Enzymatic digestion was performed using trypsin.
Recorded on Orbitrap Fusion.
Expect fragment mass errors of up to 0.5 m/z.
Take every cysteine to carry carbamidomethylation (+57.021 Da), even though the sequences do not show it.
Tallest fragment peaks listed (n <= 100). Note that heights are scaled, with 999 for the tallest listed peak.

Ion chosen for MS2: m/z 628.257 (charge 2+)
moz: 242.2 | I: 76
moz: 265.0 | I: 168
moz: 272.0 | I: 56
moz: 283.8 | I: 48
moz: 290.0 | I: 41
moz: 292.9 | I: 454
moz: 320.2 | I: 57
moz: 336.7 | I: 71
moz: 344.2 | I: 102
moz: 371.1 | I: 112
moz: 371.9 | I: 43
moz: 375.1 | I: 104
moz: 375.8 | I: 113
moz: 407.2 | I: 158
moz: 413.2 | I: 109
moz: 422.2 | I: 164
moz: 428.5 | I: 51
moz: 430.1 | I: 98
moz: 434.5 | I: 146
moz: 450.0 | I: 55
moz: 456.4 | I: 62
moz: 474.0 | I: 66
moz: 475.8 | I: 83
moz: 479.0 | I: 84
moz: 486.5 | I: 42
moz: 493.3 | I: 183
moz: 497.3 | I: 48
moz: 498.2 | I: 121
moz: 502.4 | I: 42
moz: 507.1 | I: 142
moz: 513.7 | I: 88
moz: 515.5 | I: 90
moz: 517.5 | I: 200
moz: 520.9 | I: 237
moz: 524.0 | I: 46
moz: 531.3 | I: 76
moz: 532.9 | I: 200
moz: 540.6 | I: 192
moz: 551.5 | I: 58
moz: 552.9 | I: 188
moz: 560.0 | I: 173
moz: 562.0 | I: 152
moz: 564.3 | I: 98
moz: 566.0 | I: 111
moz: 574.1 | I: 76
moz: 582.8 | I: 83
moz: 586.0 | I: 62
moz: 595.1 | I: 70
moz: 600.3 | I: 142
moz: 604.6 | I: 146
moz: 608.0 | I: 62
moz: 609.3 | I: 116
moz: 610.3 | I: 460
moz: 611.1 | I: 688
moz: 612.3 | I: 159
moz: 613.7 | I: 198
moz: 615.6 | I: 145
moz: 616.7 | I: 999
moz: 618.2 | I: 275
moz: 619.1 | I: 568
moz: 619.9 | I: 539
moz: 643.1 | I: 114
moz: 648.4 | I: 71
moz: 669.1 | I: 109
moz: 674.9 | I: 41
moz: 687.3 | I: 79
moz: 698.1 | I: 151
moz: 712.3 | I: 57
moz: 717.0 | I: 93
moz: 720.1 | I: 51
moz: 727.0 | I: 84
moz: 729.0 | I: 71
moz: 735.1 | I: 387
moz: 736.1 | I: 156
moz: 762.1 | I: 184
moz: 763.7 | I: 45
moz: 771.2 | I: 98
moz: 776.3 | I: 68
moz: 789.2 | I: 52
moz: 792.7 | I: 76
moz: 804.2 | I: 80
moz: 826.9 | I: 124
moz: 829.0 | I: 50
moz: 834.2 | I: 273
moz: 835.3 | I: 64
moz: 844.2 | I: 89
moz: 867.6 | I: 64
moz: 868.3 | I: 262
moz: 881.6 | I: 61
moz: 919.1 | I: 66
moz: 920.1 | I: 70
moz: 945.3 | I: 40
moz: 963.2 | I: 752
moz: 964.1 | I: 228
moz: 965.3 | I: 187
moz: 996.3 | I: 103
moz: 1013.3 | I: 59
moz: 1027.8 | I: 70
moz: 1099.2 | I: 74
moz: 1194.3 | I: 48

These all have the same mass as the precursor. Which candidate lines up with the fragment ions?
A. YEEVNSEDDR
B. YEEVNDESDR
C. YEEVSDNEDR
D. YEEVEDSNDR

Final answer: C, YEEVSDNEDR. Matched ions (b and y): 7 for A, 7 for B, 10 for C and 7 for D.

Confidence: 0.95
Ions assigned: 290.0 = y2, 532.9 = y4, 735.1 = y6, 834.2 = y7, 963.2 = y8, 292.9 = b2, 520.9 = b4, 608.0 = b5, 272.0 = y2-H2O, 945.3 = y8-H2O, 265.0 = a2, 619.1 = p-H2O^2, 736.1 = y6 M+1, 835.3 = y7 M+1, 964.1 = y8 M+1